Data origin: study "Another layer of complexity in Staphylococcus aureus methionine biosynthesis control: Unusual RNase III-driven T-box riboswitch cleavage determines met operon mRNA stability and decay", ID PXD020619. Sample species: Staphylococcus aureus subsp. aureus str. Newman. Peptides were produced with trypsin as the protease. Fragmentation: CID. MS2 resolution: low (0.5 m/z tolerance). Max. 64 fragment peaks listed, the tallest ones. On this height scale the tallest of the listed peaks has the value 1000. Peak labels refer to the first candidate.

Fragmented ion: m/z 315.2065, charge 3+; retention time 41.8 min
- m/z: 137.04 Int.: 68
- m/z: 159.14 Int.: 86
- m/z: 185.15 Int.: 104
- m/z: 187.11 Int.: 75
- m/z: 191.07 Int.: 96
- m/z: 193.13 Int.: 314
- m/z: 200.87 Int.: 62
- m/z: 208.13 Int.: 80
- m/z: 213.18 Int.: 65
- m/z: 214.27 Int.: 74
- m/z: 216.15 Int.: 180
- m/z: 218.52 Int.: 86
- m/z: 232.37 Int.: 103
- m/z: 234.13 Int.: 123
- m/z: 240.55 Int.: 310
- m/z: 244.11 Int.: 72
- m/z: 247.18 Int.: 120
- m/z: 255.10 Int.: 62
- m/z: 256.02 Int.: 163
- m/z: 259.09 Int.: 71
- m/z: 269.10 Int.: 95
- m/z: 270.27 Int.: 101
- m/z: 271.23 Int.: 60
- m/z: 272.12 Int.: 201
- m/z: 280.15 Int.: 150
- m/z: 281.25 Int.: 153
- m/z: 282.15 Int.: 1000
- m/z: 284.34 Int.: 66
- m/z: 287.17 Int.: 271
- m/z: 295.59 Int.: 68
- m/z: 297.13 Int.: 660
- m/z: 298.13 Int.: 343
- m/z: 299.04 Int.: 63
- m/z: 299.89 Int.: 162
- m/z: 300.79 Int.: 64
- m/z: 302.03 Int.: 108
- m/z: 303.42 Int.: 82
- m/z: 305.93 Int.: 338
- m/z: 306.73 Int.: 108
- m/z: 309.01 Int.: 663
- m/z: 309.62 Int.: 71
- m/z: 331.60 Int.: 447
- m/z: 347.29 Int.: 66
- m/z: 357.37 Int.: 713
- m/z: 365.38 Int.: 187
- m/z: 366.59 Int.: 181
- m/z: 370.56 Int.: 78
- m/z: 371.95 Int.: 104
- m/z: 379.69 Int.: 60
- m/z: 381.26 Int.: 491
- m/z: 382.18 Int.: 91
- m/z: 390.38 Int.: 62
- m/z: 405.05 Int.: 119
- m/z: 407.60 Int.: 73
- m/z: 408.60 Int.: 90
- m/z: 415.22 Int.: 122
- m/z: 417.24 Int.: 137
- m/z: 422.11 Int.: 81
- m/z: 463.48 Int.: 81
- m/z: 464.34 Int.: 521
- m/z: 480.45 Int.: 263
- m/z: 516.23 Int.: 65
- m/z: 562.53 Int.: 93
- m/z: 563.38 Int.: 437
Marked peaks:
185.15	y1
381.26	y3
240.55	y4^2
464.34	b4
563.38	b5
331.60	b6^2
234.13	b2-H2O
282.15	y2 or b5^2
382.18	y3 M+1
Putative peptide: K[+8.0142]DLVVVPR[+10.0083]
Conf.: 0.98
Modified residues: a heavy SILAC label on K1 and a heavy SILAC label on R8
Protein's organism: Staphylococcus aureus
Precursor neutral mass: 942.598 Da
Order not shown by the fragments: K1-V4